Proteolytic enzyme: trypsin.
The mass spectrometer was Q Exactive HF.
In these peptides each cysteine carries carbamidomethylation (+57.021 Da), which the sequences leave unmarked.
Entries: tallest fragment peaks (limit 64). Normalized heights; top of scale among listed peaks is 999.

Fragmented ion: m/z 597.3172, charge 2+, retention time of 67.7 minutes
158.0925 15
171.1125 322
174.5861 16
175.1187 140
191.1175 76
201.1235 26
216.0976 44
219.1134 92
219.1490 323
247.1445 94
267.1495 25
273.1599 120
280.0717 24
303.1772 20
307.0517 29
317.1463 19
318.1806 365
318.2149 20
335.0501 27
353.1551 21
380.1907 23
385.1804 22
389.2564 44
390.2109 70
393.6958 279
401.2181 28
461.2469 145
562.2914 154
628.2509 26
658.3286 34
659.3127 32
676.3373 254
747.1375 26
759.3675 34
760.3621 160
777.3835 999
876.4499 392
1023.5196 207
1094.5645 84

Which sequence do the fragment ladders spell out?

Charge 2+ and m/z 597.3172 put the neutral mass of the precursor at 1192.620 Da.

y series, read from the C-terminus, beginning at water plus a proton (19.018):
y1 175.1187: +156.1009 = R
y2 303.1772: +128.0585 = Q
y3 390.2109: +87.0337 = S
y4 461.2469: +71.0360 = A
y5 562.2914: +101.0445 = T
y6 676.3373: +114.0459 = N
y7 777.3835: +101.0462 = T
y8 876.4499: +99.0664 = V
y9 1023.5196: +147.0697 = F
y10 1094.5645: +71.0449 = A
From the final y ion to the whole peptide (MH+): 99.06 = V

b series (read from the N-terminus; start 1.007, a proton):
b2 171.1125: +170.1052 = tentatively A + V, or G + L/I, order unknown
b3 318.1806: +147.0681 = F

The match is the peptide VAFVTNTASQR. Its calculated mass is 1192.620 Da.

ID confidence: 0.99
Explained peaks: 175.1187: y1 | 303.1772: y2 | 390.2109: y3 | 461.2469: y4 | 562.2914: y5 | 676.3373: y6 | 777.3835: y7 | 876.4499: y8 | 1023.5196: y9 | 1094.5645: y10 | 171.1125: b2 | 318.1806: b3 | 158.0925: y1-NH3 | 658.3286: y6-H2O | 659.3127: y6-NH3 | 759.3675: y7-H2O | 760.3621: y7-NH3 | 380.1907: y7-H2O++ | 191.1175: internal-AF-CO | 201.1235: internal-VT | 216.0976: internal-TN | 219.1134: internal-AF | 219.1490: internal-FV-CO | 247.1445: internal-FV | 317.1463: internal-TNT